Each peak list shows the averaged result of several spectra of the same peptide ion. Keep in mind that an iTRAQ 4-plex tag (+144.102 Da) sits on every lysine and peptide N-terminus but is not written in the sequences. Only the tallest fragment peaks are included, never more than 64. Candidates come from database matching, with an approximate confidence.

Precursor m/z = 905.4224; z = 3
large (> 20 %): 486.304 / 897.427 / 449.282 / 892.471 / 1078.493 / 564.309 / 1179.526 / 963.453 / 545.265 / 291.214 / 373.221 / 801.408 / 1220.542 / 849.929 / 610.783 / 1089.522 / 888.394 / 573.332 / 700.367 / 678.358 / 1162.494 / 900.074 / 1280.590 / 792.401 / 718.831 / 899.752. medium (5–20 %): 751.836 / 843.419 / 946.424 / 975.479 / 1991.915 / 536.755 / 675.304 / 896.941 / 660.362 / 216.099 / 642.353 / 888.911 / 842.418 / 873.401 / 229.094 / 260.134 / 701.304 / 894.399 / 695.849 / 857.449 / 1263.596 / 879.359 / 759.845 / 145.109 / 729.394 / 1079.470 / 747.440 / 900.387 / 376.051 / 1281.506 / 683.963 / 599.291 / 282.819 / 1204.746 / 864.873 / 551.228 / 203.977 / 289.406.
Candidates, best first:
  DIISSSNNNMNTTTDGNNNNGTK, probability 0.90
Mods: only the fixed ones
Molecular formula: C100[13C]6H176N34[15N]2O45S
Monoisotopic mass: 2713.2453 Da
Matched intensity: 33%
Bond coverage: 10 of 22
What each peak is:
* 486.30 = b3
* 449.28 = y3
* 291.21 = y1
* 373.22 = b2
* 1220.54 = b10
* 1089.52 = b9
* 573.33 = b4
* 1162.49 = y21-H2O(2+)
* 900.07 = precursor-NH3(3+)+i
* 899.75 = precursor-NH3(3+)
* 843.42 = b7-H2O
* 975.48 = b8
* 660.36 = b5
* 642.35 = b5-H2O
* 260.13 = b1
* 145.11 = tag ion
* 729.39 = b6-H2O

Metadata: Taxon: Plasmodium falciparum. How were the ions fragmented? By HCD.